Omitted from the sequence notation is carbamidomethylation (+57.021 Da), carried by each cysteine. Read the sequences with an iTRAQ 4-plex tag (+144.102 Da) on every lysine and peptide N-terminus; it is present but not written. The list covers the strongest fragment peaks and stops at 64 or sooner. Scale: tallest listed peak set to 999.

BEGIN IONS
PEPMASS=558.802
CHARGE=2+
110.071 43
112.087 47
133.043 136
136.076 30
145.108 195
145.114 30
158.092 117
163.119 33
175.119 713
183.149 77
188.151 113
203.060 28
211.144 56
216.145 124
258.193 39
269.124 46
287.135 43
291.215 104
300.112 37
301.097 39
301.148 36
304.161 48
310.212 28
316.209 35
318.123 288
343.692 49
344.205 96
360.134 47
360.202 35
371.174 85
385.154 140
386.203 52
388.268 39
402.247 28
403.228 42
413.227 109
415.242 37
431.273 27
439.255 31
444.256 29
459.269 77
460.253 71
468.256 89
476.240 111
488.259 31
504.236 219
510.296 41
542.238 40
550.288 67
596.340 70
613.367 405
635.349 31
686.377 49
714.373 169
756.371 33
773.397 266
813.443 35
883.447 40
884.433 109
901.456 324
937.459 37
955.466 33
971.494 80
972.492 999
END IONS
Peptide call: AQCPIVER [99%]
Modified residues: only the fixed ones
Formula: C44[13C]3H81N14[15N]O14S
Monoisotopic mass: 1115.5879 Da
Explained intensity: 58%
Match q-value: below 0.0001
Protein match: Small ribosomal subunit protein uS7 (Rps5, P97461)
Residues: 64-71
Organism: Mus musculus
Observed mass: 1115.589 Da
Order taken from the database: P4-I5
Peak annotations:
| m/z | ion |
|---|---|
| 175.119 | y1 |
| 613.367 | y5 |
| 901.456 | y7 |
| 773.397 | y6 |
| 504.236 | b3 |
| 145.108 | cleaved tag |
| 714.373 | b5 |
| 133.043 | imm C(cam) |
| 216.145 | b1 |
| 158.092 | y1-NH3 |
| 188.151 | a1 |
| 476.240 | a3 |
| 884.433 | y7-NH3 |
| 344.205 | b2 |
| 371.174 | internal CPI |
| 183.149 | internal PI-CO |
| 596.340 | y5-NH3 |
| 550.288 | parent-NH3²⁺ |
| 211.144 | internal PI |
| 386.203 | y3-NH3 |
| 686.377 | a5 |
| 304.161 | y2 |
| 112.087 | imm R-NH3 |
| 287.135 | y2-NH3 |
| 403.228 | y3 |
| 883.447 | y7-H2O |
| 813.443 | b6 |
| 316.209 | a2 |
| 756.371 | y6-NH3 |
| 439.255 | internal PIVE |
| 310.212 | internal PIV |

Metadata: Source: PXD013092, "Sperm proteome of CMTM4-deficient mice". Organism(s): Mus musculus. Experimental condition: material: sperm; itraq mix: Cmtm4 knockout and wild type. Proteolysis: trypsin. Spectrometer: Q Exactive.